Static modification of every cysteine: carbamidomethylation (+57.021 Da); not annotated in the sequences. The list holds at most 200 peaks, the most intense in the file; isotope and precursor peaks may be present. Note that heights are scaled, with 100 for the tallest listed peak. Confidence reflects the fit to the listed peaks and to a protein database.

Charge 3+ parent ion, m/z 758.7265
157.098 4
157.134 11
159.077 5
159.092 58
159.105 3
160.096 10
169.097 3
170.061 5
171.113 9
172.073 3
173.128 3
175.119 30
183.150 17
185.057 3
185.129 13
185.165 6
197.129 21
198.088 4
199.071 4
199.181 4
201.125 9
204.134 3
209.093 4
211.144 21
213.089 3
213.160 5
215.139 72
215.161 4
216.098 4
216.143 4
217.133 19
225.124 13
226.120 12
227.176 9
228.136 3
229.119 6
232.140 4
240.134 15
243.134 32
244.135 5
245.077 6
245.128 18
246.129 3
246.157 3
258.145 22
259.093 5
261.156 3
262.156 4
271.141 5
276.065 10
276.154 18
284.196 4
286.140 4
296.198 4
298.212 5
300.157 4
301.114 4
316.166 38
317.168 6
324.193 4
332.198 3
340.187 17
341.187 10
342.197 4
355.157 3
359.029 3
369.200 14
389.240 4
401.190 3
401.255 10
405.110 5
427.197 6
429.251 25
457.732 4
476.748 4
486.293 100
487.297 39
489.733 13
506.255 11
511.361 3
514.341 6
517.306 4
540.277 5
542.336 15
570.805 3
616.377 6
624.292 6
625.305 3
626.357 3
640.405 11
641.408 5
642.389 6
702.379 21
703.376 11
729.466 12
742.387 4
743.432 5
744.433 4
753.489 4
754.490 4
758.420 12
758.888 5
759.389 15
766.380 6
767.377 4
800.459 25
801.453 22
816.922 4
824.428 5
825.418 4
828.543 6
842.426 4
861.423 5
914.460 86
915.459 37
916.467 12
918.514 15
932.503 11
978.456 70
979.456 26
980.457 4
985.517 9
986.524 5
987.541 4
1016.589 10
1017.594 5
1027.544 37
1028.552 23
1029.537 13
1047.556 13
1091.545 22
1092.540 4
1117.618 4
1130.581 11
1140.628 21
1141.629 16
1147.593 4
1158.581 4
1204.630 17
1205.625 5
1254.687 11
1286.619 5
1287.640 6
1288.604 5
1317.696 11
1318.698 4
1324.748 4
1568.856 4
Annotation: y1 175.119 | a2 215.139 | a2 iso1 216.143 | b2-H2O 225.124 | y2 232.140 | b2 243.134 | b2 iso1 244.135 | internal-VGN 271.141 | internal-ALL 298.212 | internal-GNE 301.114 | internal-PFA 316.166 | internal-PFA iso1 317.168 | b3-H2O 324.193 | internal-FAL 332.198 | b3 342.197 | y3 369.200 | internal-PFAL 429.251 | y8-CH4SO++ 457.732 | y8++ 489.733 | y4 506.255 | internal-PFALL 542.336 | b6-H2O 624.292 | y6-CH4SO 702.379 | y6-CH4SO iso1 703.376 | y6 766.380 | y6 iso1 767.377 | y14++ 816.922 | y8-CH4SO 914.460 | y8-CH4SO iso1 915.459 | y8-CH4SO iso2 916.467 | y8 978.456 | y8 iso1 979.456 | y8 iso2 980.457 | y9-CH4SO 1027.544 | y9-CH4SO iso1 1028.552 | y9 1091.545 | y9 iso1 1092.540 | y10-CH4SO 1140.628 | y10-CH4SO iso1 1141.629 | y10 1204.630 | y10 iso1 1205.625 | y11 1317.696 | y11 iso1 1318.698 | y12-CH4SO 1324.748
Match: EIVGNEPFALLLPDM(+15.99)LHHGR
Match confidence: possible
Lower-ranked matches: EIVGNEPFALLLPDM(+15.99)IHHGR [possible]
I/L variants: identical fragment masses.

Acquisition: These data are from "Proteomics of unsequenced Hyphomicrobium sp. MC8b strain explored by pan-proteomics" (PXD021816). Sampled organism(s): Hyphomicrobium sp. MC8b. Recorded for this sample: strain: MC8b; material: cells; medium: mineral minimal medium; time: exponential phase; genome: PRJEB40967. Digestion protease: trypsin. Source instrument: Q Exactive HF.